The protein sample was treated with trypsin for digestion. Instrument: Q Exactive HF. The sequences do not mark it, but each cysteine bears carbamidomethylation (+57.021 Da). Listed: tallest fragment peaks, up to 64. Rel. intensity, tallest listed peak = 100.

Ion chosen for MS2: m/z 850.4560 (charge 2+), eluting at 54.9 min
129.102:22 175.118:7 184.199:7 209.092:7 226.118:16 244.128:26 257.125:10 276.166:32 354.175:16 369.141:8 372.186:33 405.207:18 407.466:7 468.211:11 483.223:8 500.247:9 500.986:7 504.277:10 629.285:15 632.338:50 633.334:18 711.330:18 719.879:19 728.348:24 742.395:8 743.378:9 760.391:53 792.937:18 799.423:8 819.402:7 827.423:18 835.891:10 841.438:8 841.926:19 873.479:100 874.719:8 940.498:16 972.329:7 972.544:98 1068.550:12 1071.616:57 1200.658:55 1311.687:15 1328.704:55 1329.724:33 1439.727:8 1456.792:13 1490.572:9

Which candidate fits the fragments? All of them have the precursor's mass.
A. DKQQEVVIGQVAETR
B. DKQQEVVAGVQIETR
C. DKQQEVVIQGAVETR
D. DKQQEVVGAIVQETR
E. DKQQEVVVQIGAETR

C, sequence DKQQEVVIQGAVETR. Matched b and y ion counts: 18 for A, 16 for B, 21 for C, 18 for D and 16 for E.

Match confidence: almost certain
Matched peaks:
y8: 873.479
y9: 972.544
y10: 1071.616
y12: 1328.704
y11: 1200.658
y7: 760.391
y6: 632.338
b3: 372.186
y2: 276.166
b2: 244.128
b6: 728.348
y13-H2O++: 719.879
p-NH3++: 841.926
b7: 827.423
b6-NH3: 711.330
y3: 405.207
y14++: 792.937
b2-H2O: 226.118
b3-H2O: 354.175
b8: 940.498
y12-NH3: 1311.687
b5: 629.285
y13: 1456.792
b9: 1068.550
y4: 504.277
int. QQ: 257.125
b4: 500.247
y7-NH3: 743.378
y13-NH3: 1439.727
p-H2O++: 841.438
b4-NH3: 483.223
y7-H2O: 742.395
y1: 175.118